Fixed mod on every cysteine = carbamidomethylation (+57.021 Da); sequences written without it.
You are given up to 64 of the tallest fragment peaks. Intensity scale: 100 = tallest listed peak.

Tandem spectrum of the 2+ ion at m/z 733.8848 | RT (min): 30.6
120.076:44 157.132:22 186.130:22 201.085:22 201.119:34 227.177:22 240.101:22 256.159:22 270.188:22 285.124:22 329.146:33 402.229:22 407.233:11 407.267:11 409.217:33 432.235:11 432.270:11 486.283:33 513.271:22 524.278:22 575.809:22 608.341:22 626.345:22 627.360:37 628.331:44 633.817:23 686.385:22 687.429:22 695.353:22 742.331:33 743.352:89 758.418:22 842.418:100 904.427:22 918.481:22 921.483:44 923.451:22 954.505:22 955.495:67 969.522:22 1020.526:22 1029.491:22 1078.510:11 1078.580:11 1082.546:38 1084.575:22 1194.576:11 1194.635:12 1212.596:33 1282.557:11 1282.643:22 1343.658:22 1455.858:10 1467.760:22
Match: ALAEQIVDFAAYR
Chance of being right: 90%
Close rivals: none
Molecular formula: C67H103N17O20
Share of listed intensity explained: 17%
Backbone bonds with an ion: 5 of 12
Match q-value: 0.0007
Neutral mass: 1465.755 Da
Peak annotations: y3 409.217, y8 954.505, y9 1082.546, y11 1282.643, b5 513.271, b6 626.345, y10-NH3 1194.576, b6-H2O 608.341, b9-H2O 969.522, a2 157.132

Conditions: Enzyme: trypsin. Tandem mass spectra were obtained on TripleTOF 6600+.